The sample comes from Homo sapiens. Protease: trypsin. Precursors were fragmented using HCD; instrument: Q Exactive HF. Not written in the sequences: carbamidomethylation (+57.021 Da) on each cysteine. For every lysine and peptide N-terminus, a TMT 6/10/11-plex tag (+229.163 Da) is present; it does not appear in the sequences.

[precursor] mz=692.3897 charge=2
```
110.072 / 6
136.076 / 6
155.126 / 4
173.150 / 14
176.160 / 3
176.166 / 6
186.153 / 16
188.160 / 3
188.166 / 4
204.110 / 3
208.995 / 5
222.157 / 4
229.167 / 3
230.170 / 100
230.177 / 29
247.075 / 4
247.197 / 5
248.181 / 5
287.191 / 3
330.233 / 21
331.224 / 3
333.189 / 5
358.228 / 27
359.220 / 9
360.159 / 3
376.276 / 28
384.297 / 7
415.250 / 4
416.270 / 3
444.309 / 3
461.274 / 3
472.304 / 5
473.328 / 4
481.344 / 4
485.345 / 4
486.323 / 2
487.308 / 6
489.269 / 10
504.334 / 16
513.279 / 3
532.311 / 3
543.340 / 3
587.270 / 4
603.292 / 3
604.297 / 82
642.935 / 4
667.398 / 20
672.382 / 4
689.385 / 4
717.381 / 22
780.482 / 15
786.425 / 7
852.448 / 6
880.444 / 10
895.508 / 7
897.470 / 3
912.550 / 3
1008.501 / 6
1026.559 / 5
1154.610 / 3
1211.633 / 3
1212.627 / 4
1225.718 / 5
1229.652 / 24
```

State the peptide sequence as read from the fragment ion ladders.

Since the precursor at m/z 692.3897 has charge 2+, its neutral mass is 1382.765 Da.

y fragments, read from the C-terminus, starting with one water and one proton (19.018):
y1 376.276: +357.258 = K(+229.16)
y2 504.334: +128.058 = Q
y3 667.398: +163.064 = Y
y4 780.482: +113.084 = L/I
y5 895.508: +115.026 = D
Beyond the last y ion, up to the whole peptide (MH+): 488.26 = a gap (could be C(+57.02) + V, or M + Q, after taking off the terminal +229.16, in either order)

The b ladder begins at 1.007 (a proton) and is read from the N-terminus:
b1 358.228: +357.221 = Q with the terminal +229.16
b2 489.269: +131.041 = M
b3 604.297: +115.028 = D
b4 717.381: +113.084 = L/I
b5 880.444: +163.063 = Y
b6 1008.501: +128.057 = Q
Mass difference, last b ion to MH+ minus H2O: 357.26 = K(+229.16)

Match: QMDIYQK, calculated mass 1382.763 Da. The ladders do not distinguish L from I.

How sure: 99%
Matched peaks: 376.276 = y1; 504.334 = y2; 667.398 = y3; 780.482 = y4; 895.508 = y5; 358.228 = b1; 489.269 = b2; 604.297 = b3; 717.381 = b4; 880.444 = b5; 1008.501 = b6; 486.323 = y2-H2O; 487.308 = y2-NH3; 587.270 = b3-NH3; 330.233 = a1; 461.274 = a2; 689.385 = a4; 852.448 = a5; 247.075 = internal MD; 360.159 = internal MDI; 136.076 = Imm-Y; 230.170 = cleaved tag